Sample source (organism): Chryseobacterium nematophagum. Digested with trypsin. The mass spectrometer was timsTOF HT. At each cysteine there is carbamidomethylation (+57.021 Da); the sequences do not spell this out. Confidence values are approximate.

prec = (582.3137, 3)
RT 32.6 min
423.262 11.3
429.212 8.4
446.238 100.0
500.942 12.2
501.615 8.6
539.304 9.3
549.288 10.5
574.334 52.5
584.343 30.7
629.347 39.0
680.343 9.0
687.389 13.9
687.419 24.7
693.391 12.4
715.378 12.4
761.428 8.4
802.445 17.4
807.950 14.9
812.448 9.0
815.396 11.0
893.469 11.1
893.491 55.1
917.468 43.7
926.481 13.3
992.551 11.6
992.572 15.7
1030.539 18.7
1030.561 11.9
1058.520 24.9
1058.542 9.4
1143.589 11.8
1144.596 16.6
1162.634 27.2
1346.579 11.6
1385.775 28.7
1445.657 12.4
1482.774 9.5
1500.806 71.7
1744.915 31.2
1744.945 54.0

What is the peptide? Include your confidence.
MIDKLNIDDIKPSSR
Posterior probability: 0.99

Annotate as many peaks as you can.
y4 = 446.238 | y13 = 1500.806 | y5 = 574.334 | y8 = 917.468 | y11^2 = 629.347 | y12 = 1385.775 | b9 = 1058.520 | y6 = 687.419 | y7 = 802.445 | y10 = 1144.596 | a6 = 687.389 | b8-NH3 = 926.481 | y12^2 = 693.391 | b6 = 715.378 | y13^3 = 500.942 | y9 = 1030.561 | y13-H2O = 1482.774 | y4-NH3 = 429.212